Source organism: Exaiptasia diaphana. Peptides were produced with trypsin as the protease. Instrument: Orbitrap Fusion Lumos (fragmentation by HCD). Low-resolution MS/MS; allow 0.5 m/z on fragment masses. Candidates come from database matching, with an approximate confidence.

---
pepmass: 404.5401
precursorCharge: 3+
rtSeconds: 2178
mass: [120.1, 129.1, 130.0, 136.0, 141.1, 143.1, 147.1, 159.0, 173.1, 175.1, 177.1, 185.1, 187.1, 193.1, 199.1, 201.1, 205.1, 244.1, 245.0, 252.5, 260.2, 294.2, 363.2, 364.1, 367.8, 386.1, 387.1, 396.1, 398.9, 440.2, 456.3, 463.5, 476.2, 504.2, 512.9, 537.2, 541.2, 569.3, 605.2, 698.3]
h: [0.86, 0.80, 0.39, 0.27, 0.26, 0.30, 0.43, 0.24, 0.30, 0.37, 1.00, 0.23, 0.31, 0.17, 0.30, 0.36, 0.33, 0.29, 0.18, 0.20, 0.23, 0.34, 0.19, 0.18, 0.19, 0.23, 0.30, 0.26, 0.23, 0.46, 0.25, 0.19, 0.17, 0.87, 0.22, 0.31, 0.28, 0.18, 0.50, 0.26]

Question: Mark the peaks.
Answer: y1 +R 175.1, y2(2+) +H[Carbamidomethyl] 185.1, y3 +S 456.3, y4 +L 569.3, y5 +E 698.3, b2 +AD 187.1, a2 159.0, precursor-18(3+) 398.9

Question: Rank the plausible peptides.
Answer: {"ADLDVELSH[Carbamidomethyl]R": "good"}

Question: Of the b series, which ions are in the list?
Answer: b2.

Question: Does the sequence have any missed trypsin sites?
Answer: Count: 0.

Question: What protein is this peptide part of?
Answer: Uncharacterized protein (A0A913WWD4), residues 3329 to 3338.